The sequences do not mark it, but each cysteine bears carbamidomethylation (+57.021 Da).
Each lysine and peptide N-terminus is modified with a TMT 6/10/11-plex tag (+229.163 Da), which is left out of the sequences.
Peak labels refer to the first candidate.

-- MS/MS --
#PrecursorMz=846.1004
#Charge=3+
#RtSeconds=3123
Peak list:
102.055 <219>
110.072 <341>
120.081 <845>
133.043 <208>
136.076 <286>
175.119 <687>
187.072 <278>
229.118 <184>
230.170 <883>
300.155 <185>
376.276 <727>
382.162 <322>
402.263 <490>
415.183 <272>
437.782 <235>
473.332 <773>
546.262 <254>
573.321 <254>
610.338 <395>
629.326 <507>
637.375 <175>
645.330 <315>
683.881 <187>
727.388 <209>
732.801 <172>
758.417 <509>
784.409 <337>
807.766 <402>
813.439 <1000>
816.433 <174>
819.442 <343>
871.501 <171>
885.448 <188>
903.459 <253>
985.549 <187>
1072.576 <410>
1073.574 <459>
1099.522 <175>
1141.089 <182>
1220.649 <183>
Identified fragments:
* 175.119 = y1 +R
* 546.262 = y4 +NQE
* 645.330 = y5 +V
* 758.417 = y6 +L
* 871.501 = y7 +I
* 985.549 = y8 +N
* 1072.576 = y9 +S
* 402.263 = b3-H3PO4^2
* 437.782 = b4-H3PO4^2
* 610.338 = b7-H3PO4^2
* 727.388 = b9-H3PO4^2
* 784.409 = b10-H3PO4^2
* 813.439 = precursor-H3PO4^3
* 102.055 = E immonium
* 120.081 = F immonium
* 133.043 = C(cam) immonium
* 230.170 = whole tag
* 1073.574 = y9 M+1
Proposed peptide: KFS(+79.97)AACNFSNILVNQER, probability 99%
Elemental formula: C102[13C]8H177N28[15N]2O34PS | Calculated mass: 2535.2711 Da | Error: +3.3 ppm | Backbone bonds with an ion: 7 of 16 | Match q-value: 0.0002 | From protein: Endonuclease/exonuclease/phosphatase family domain-containing protein 1 (Eepd1, Q3TGW2) | Position in protein: 23-39 | Taxon: Mus musculus

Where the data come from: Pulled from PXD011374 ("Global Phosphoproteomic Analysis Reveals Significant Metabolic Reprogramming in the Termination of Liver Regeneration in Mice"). Biological source: Mus musculus. Experimental condition: material: liver; extract: phosphopeptides (IMAC enrichment). Protease for the digest: trypsin. The measurements used Q Exactive Plus as the mass spectrometer and HCD for fragmentation.